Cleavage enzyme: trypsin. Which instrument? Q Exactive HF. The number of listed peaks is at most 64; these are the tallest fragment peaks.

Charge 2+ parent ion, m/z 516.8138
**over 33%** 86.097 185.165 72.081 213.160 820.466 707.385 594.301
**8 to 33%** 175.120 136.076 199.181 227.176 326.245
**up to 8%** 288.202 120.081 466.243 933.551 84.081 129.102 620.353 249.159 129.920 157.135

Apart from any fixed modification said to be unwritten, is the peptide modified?
None to report.

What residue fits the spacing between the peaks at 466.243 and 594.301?
Gap: 128.058 | Match: glutamine (Q) | Residue mass: 128.059

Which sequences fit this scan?
VLLIQQYR
How sure: 99%

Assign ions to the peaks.
  86.10 Imm-L/I
  185.17 a2
  72.08 Imm-V
  213.16 b2
  820.47 y6
  707.39 y5
  594.30 y4
  175.12 y1
  136.08 Imm-Y
  199.18 int(LL-CO)
  227.18 int(LL)
  326.25 b3
  466.24 y3
  933.55 y7

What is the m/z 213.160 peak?
The peak at m/z 213.160 belongs to b2, i.e. the first 2 residues (VL), charge 1+.

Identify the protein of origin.
NUDIX hydrolase (NMQ05_06790, A0ACD4BA02, Microbacterium maritypicum), residues 65 to 72; number of other genes with the same peptide: 3.

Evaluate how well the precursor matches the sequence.
The error is +0.3 ppm, given a calculated m/z of 516.8137.